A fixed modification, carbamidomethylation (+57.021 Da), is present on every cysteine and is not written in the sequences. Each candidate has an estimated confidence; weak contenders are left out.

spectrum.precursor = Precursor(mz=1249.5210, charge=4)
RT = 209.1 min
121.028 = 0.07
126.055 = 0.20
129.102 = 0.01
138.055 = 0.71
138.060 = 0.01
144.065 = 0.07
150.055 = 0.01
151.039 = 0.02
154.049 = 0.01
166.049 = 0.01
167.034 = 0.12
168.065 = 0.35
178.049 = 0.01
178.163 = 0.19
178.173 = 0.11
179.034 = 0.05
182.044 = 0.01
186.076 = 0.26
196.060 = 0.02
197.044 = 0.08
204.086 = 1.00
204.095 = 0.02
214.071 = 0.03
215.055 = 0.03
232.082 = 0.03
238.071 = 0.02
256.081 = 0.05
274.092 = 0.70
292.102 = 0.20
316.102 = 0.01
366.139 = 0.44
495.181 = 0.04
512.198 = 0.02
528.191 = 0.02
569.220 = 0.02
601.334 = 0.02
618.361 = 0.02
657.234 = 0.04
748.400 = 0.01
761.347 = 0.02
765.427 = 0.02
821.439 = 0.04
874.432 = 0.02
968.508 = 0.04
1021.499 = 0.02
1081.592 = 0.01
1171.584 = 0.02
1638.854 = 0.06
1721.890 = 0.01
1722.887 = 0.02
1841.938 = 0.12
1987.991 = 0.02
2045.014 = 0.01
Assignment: MTQESALIFPFLNK carrying about 3356 Da of N-glycan of unsettled composition 90%
Precursor neutral mass: 4994.055 Da
Peaks accounted for:
m/z 129.102: y1-H2O
m/z 138.055: ox HexNAc fragment
m/z 144.065: ox HexNAc fragment
m/z 168.065: ox HexNAc-2H2O
m/z 186.076: ox HexNAc-H2O
m/z 204.086: ox HexNAc
m/z 274.092: ox NeuAc-H2O
m/z 292.102: ox NeuAc
m/z 366.139: ox HexHexNAc
m/z 512.198: ox HexHexNAcFuc
m/z 528.191: ox Hex2HexNAc
m/z 601.334: y5-NH3
m/z 618.361: y5
m/z 657.234: ox HexHexNAcNeuAc
m/z 748.400: y6-NH3
m/z 761.347: b7
m/z 765.427: y6
m/z 874.432: b8
m/z 1021.499: b9
m/z 1638.854: Y0
m/z 1841.938: Y1
m/z 1987.991: Y1+Fuc
m/z 2045.014: Y2

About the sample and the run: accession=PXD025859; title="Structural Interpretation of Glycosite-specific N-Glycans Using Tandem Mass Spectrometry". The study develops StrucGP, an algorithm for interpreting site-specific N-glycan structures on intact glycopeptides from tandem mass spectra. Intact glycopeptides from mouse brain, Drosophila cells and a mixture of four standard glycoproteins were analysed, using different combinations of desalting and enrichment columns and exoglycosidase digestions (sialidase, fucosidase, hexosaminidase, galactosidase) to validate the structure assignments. Sample details: organism: Mus musculus; material: brain; treatment: untreated; extract: C18 desalting, MAX then HILIC glycopeptide enrichment. The enzyme used for digestion was trypsin. Instrument used: Orbitrap Fusion Lumos. Fragmentation used: HCD.